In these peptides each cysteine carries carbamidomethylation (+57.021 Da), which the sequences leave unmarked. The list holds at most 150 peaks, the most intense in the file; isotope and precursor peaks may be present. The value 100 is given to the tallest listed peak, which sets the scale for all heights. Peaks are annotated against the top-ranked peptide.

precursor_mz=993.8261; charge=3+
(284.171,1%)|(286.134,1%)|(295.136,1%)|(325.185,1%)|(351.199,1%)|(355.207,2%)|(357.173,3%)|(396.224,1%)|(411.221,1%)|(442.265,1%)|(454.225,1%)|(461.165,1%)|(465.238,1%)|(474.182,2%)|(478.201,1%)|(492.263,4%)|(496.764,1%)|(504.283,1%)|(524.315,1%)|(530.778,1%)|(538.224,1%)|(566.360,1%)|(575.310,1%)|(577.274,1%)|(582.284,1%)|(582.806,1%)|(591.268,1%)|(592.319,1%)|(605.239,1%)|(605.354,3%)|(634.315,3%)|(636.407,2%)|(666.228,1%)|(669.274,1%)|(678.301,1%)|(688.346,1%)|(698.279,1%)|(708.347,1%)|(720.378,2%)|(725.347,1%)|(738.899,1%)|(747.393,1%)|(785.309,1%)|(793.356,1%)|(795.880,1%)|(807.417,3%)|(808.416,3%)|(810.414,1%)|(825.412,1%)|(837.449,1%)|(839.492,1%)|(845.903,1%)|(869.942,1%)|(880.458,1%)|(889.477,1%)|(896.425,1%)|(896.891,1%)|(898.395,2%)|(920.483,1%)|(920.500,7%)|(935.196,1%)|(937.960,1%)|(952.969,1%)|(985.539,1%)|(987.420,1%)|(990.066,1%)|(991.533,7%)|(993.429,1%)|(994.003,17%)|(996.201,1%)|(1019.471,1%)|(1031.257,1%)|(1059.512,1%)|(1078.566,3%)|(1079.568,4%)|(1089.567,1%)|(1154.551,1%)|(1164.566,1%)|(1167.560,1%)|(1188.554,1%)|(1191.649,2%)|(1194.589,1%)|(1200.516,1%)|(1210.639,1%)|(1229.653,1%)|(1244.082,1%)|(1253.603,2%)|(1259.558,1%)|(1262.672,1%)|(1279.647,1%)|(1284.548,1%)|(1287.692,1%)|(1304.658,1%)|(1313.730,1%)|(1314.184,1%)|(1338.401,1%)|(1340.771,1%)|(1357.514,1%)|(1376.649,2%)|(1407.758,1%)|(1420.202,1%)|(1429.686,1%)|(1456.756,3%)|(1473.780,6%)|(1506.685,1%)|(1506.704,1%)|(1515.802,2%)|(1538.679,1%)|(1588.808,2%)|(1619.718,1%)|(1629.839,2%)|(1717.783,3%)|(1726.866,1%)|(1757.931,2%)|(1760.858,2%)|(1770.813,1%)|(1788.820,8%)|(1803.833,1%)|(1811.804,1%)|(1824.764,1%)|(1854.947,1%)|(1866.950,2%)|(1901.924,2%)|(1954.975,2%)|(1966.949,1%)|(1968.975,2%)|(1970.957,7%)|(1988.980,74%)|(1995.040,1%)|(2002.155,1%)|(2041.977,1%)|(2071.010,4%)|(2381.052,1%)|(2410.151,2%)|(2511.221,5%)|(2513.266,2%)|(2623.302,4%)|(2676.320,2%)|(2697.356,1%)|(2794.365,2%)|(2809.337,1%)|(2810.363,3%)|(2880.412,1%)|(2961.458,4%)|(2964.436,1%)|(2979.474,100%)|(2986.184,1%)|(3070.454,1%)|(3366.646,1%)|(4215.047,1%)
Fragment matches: {"284.171": "y2", "355.207": "y3", "492.263": "y4", "605.354": "y5", "720.378": "y6", "807.417": "y7", "920.500": "y8", "991.533": "y9", "1078.566": "y10", "1191.649": "y11", "1262.672": "y12", "1473.780": "y14", "2071.010": "y19", "2623.302": "y25", "2809.337": "y27", "2880.412": "y28", "286.134": "b3", "357.173": "b4", "1506.704": "b15", "1717.783": "b17", "1788.820": "b18", "1901.924": "b19", "530.778": "y10-H2O²⁺", "1456.756": "y14-NH3", "2676.320": "y26-H2O", "793.356": "b16-H2O²⁺", "1770.813": "b18-H2O", "1970.957": "b20-H2O", "2041.977": "b21-H2O", "2979.474": "parent", "396.224": "internal-PNAL"}
Candidate: VADALTN(-17.03)AVAHVDDMPNALSALSDLHAHK
Confidence in the match: 25%
Competing matches: nothing close

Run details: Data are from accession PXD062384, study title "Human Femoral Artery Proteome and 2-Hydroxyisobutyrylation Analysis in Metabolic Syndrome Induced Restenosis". Taxon: Homo sapiens. Protein cleavage by trypsin. The instrument used was timsTOF Pro. Peaks come from MaxQuant's processed lists, in which most multiply charged fragments are given as 1+.